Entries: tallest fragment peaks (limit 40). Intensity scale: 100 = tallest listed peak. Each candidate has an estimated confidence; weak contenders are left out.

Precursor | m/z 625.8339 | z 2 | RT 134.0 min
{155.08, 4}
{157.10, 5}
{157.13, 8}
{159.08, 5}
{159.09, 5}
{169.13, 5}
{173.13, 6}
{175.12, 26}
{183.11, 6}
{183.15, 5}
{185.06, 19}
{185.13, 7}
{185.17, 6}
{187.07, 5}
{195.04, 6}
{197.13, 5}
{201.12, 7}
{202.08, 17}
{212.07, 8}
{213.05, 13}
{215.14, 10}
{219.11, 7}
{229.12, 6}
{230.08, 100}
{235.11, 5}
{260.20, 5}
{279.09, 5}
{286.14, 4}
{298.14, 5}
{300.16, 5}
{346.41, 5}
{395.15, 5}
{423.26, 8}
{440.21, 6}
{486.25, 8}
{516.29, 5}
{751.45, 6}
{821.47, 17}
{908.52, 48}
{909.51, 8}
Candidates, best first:
- DNISALVDYLK (confidence 98%)
Mods: none
Precursor error: -1.7 ppm
Intensity explained: 60%
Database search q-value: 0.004
Protein match: Photosystem II extrinsic protein V (psbV, A0T0N2)
Neutral mass: 1249.653 Da
Residues the ladder does not order: D1-N2, A5-D8, L10-K11
What each peak is:
{155.08, 4} none
{157.10, 5} none
{157.13, 8} internal AL-CO
{159.08, 5} internal SA
{159.09, 5} none
{169.13, 5} none
{173.13, 6} internal IS-CO
{175.12, 26} none
{183.11, 6} internal IS-H2O
{183.15, 5} none
{185.06, 19} none
{185.13, 7} internal AL
{185.17, 6} none
{187.07, 5} none
{195.04, 6} none
{197.13, 5} none
{201.12, 7} internal IS
{202.08, 17} a2
{212.07, 8} b2-H2O
{213.05, 13} b2-NH3
{215.14, 10} none
{219.11, 7} none
{229.12, 6} none
{230.08, 100} b2
{235.11, 5} none
{260.20, 5} y2
{279.09, 5} internal DY
{286.14, 4} none
{298.14, 5} none
{300.16, 5} none
{346.41, 5} none
{395.15, 5} none
{423.26, 8} y3
{440.21, 6} none
{486.25, 8} none
{516.29, 5} none
{751.45, 6} none
{821.47, 17} y7
{908.52, 48} y8
{909.51, 8} none

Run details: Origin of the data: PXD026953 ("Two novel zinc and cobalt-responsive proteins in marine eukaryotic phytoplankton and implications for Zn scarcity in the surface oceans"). The sample: organism: Thalassiosira pseudonana; strain: CCMP1335; material: whole cells; treatment: cobalt added (no zinc); time: log phase; medium: EDTA-buffered trace metal seawater medium. Proteolytic enzyme: trypsin. MS used: Q Exactive.